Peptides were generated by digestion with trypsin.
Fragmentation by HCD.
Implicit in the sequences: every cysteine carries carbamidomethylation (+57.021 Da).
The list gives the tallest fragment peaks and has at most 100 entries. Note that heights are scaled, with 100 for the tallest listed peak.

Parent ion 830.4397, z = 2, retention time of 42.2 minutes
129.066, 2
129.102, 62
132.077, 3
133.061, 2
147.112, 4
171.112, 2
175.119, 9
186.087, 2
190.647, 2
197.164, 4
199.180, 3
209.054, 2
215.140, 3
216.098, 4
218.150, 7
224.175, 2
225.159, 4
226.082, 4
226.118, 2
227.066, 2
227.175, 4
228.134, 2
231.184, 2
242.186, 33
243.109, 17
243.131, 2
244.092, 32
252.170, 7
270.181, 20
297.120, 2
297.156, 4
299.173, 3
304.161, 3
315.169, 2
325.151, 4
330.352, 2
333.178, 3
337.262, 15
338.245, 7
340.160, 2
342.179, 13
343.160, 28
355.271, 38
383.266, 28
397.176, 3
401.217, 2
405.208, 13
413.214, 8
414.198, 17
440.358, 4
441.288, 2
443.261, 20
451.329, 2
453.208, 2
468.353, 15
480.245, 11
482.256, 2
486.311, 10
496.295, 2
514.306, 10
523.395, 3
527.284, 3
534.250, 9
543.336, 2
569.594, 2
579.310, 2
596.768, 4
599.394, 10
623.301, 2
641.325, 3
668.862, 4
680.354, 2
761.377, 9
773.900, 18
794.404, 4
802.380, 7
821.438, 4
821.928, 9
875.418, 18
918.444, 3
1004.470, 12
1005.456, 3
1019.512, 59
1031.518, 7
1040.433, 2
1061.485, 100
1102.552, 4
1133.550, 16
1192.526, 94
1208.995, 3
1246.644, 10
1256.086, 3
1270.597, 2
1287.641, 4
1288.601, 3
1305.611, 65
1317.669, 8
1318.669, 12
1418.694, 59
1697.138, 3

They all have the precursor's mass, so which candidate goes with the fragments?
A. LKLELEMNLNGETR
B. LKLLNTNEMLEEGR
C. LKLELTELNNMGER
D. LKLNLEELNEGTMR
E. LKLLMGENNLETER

E
b and y ions matched: 7 for A, 9 for B, 7 for C, 6 for D and 17 for E.

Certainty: 0.99
Identified fragments: 175.12 [y1 +R] | 304.16 [y2 +E] | 405.21 [y3 +T] | 534.25 [y4 +E] | 761.38 [y6 +NL] | 875.42 [y7 +N] | 1004.47 [y8 +E] | 1061.49 [y9 +G] | 1192.53 [y10 +M] | 596.77 [y10^2] | 1305.61 [y11 +L] | 1418.69 [y12 +L] | 773.90 [y13^2 +K] | 242.19 [b2 +LK] | 355.27 [b3 +L] | 468.35 [b4 +L] | 599.39 [b5 +M] | 224.18 [b2-18] | 225.16 [b2-17] | 337.26 [b3-18] | 338.25 [b3-17] | 451.33 [b4-17] | 440.36 [a4] | 821.44 [precursor-18^2] | 821.93 [precursor-17^2] | 199.18 [internal-LL-28] | 215.14 [internal-LE-28] | 216.10 [internal-EN-28] | 226.08 [internal-EN-18] | 227.18 [internal-LL] | 228.13 [internal-NL] | 243.13 [internal-LE] | 244.09 [internal-EN] | 342.18 [internal-NNL] | 486.31 [internal-KLLM]